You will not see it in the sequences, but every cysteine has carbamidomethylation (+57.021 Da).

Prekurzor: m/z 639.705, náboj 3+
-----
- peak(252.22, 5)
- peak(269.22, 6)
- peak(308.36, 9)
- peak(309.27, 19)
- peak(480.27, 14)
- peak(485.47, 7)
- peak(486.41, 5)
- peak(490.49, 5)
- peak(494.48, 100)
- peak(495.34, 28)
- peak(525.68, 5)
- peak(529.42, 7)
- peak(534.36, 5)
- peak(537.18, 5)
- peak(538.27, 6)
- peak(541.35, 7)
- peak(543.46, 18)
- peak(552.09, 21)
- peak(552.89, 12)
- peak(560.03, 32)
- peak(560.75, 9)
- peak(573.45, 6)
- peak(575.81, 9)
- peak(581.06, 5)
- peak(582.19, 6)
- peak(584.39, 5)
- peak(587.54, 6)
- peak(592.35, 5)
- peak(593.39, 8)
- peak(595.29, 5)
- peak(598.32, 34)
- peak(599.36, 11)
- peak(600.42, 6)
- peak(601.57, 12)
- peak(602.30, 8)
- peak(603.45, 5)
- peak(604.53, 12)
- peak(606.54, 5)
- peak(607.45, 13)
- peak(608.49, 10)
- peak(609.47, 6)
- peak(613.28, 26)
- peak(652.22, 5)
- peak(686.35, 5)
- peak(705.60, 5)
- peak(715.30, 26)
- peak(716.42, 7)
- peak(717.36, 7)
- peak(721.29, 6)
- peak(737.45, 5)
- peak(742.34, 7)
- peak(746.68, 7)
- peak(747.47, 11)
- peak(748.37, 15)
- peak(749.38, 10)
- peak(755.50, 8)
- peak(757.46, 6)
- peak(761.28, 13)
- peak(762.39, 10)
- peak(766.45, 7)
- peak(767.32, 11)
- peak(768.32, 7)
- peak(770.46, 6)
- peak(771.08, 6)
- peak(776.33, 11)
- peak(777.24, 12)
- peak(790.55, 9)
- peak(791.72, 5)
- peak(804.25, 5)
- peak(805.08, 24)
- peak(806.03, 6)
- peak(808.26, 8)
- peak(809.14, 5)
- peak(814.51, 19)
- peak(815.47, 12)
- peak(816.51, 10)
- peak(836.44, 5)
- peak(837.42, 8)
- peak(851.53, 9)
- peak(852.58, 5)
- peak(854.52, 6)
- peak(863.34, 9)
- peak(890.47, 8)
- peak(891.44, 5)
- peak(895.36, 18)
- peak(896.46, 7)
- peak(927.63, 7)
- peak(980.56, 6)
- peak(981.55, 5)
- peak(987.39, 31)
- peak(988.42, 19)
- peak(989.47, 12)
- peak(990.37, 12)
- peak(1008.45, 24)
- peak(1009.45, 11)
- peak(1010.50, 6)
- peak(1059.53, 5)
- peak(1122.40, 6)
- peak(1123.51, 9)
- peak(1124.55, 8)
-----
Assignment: NELER[+10.0083]DSK[+8.0142]IVVPPLPGK[+8.0142]
Certainty: 0.99
Modifications: a heavy SILAC label on R5, a heavy SILAC label on K8 and a heavy SILAC label on K17; Chemical formula: C66[13C]18H143N15[15N]8O26; Explained intensity: 22%; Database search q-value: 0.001
Ions assigned: 309.27 y3, 543.46 b9-H2O²⁺, 552.09 b9²⁺, 575.81 y11²⁺, 598.32 y6-H2O, 599.36 y6-H2O+i, 652.22 b5, 715.30 y7, 748.37 b13²⁺, 767.32 b6, 805.08 b14²⁺, 814.51 y8, 815.47 y8+i, 927.63 y9, 990.37 b8

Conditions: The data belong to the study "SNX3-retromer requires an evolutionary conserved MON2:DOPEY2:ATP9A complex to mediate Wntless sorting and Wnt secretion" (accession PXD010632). Species sampled: Homo sapiens. Sample conditions: strain: RPE-1; material: cell lysate; extract: GFP nanotrap immunoprecipitation; silac channels: GFP (light), GFP-SNX3 (medium), GFP-SNX12 (heavy). Digestion of the proteins employed trypsin. The peptide ions were fragmented by CID; the mass spectrometer was LTQ Orbitrap Velos. Fragment m/z values are accurate only to about 0.5.